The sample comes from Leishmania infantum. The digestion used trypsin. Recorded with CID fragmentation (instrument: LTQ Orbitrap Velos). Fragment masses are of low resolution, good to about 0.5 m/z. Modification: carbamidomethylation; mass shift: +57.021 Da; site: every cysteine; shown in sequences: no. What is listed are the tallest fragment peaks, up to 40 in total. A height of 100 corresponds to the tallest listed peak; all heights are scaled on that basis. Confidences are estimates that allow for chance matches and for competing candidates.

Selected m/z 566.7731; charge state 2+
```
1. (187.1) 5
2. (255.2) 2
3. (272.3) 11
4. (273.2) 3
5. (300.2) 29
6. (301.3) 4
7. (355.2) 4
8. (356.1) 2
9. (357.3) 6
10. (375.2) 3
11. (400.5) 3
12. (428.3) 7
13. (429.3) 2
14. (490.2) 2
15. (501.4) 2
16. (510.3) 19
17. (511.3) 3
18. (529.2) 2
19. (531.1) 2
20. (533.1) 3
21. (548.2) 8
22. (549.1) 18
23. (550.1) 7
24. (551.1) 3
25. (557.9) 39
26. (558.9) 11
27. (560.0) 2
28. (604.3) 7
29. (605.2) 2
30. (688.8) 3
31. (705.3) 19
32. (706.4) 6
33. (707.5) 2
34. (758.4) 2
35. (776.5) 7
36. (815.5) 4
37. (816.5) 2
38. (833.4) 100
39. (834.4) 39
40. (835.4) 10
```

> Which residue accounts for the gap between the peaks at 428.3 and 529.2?
That is a gap of 100.9, so it matches threonine (T) (residue mass 101.0).

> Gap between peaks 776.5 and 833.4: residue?
It works out to 56.9, which fits glycine (G) (residue mass 57.0).

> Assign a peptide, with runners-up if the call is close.
- LWGATNDAER - confident, 99%

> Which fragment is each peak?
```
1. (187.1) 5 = ?
2. (255.2) 2 = ?
3. (272.3) 11 = a2+
4. (273.2) 3 = ?
5. (300.2) 29 = b2+
6. (301.3) 4 = ?
7. (355.2) 4 = ?
8. (356.1) 2 = ?
9. (357.3) 6 = ?
10. (375.2) 3 = y3+
11. (400.5) 3 = ?
12. (428.3) 7 = b4+
13. (429.3) 2 = b4+ M+1
14. (490.2) 2 = y4+
15. (501.4) 2 = ?
16. (510.3) 19 = y9++
17. (511.3) 3 = ?
18. (529.2) 2 = b5+
19. (531.1) 2 = ?
20. (533.1) 3 = ?
21. (548.2) 8 = ?
22. (549.1) 18 = ?
23. (550.1) 7 = ?
24. (551.1) 3 = ?
25. (557.9) 39 = parent-H2O++
26. (558.9) 11 = ?
27. (560.0) 2 = ?
28. (604.3) 7 = y5+
29. (605.2) 2 = y5+ M+1
30. (688.8) 3 = ?
31. (705.3) 19 = y6+
32. (706.4) 6 = y6+ M+1
33. (707.5) 2 = ?
34. (758.4) 2 = ?
35. (776.5) 7 = y7+
36. (815.5) 4 = y8-H2O+
37. (816.5) 2 = ?
38. (833.4) 100 = y8+
39. (834.4) 39 = y8+ M+1
40. (835.4) 10 = ?
```

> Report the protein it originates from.
Hypothetical_protein_-_conserved (LINF_150014400, A0A6L0WUC5), residues 289 to 298 (shared; other genes: 1).

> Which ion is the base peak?
Identity of m/z 833.4: y8+ - the last 8 residues (GATNDAER), charge 1+.